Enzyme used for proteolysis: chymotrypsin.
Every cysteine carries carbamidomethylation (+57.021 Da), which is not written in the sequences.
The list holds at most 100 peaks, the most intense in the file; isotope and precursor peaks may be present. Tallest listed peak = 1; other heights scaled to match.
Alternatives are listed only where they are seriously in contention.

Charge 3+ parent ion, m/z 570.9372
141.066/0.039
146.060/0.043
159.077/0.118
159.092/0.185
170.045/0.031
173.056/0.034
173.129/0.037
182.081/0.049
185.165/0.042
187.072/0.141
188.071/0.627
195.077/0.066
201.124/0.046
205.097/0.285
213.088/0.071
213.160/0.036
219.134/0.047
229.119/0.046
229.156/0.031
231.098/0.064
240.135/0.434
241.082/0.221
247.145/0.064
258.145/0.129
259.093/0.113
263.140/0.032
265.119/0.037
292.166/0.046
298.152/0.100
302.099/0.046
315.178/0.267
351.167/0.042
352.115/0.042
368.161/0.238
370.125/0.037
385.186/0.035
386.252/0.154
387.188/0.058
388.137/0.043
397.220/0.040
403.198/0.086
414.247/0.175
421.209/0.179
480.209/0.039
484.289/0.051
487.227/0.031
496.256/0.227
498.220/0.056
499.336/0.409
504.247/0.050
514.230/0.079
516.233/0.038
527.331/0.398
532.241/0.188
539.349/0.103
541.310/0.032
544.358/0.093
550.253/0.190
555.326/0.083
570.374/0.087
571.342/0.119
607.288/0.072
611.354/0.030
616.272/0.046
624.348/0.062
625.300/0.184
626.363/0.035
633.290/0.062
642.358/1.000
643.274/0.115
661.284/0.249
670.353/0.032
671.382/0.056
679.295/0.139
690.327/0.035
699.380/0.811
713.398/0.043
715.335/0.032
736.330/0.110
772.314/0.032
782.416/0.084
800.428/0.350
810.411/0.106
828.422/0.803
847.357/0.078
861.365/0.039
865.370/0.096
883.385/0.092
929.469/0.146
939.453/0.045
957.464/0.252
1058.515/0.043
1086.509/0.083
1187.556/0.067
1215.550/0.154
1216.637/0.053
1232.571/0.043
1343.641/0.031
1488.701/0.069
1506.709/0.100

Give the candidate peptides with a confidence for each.
  SARVLDGEEEEKYW	0.99

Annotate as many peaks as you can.
  141.066 b2-H2O
  159.077 b2
  159.092 imm(W)
  173.056 DG internal
  185.165 VL-CO internal
  187.072 GE internal
  201.124 LD-CO internal
  205.097 y1
  213.160 VL internal
  229.119 LD internal
  231.098 EE-CO internal
  240.135 EK-H2O internal
  241.082 EE-H2O internal
  258.145 EK internal
  259.093 EE internal
  292.166 KY internal
  298.152 b3-NH3
  302.099 DGE internal
  315.178 b3
  368.161 y2
  370.125 EEE-H2O internal
  386.252 a4
  387.188 EEK internal
  388.137 EEE internal
  397.220 b4-NH3
  403.198 EKY-H2O internal
  414.247 b4
  421.209 EKY internal
  484.289 RVLD internal
  496.256 y3
  499.336 a5
  516.233 EEEK internal
  527.331 b5
  550.253 EEKY internal
  607.288 y4-H2O
  624.348 b6-H2O
  625.300 y4
  642.358 b6
  671.382 a7
  699.380 b7
  736.330 y5-H2O
  800.428 a8
  810.411 b8-H2O
  828.422 b8
  865.370 y6-H2O
  883.385 y6
  929.469 a9
  939.453 b9-H2O
  957.464 b9
  1058.515 a10
  1086.509 b10
  1187.556 a11
  1215.550 b11
  1343.641 b12
  1488.701 b13-H2O
  1506.709 b13

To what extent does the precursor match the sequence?
Taking 570.9372 as the calculated m/z, the error equals +0.1 ppm.